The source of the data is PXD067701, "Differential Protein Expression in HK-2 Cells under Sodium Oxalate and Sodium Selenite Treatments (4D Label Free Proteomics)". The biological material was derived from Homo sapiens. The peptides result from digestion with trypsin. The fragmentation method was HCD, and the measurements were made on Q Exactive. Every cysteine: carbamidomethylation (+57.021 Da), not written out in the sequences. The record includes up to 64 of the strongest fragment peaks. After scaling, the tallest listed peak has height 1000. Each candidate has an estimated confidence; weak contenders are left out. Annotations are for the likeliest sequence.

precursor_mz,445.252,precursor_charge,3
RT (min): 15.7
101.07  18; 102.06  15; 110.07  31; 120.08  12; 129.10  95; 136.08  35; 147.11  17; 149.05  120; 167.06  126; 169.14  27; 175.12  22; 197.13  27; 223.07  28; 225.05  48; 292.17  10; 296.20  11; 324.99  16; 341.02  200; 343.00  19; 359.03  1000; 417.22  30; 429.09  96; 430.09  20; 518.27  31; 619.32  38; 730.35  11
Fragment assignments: y6 (619.32) | imm Y (136.08) | y5 (518.27) | y4 (417.22) | y1 (175.12) | imm Q (101.07) | y7-NH3 (730.35) | b2 (292.17)
Hits:
* YKPVVQTTGNAR - highly likely, 90%
Modified residues: none | Monoisotopic mass: 1332.7150 Da | Matched intensity: 9% | Backbone bonds with an ion: 5 of 11 | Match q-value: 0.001 | Source protein: Neutral cholesterol ester hydrolase 1 (NCEH1, Q6PIU2) | Organism: Homo sapiens | Neutral mass: 1332.734 Da | Cleavage: one end was not made by the enzyme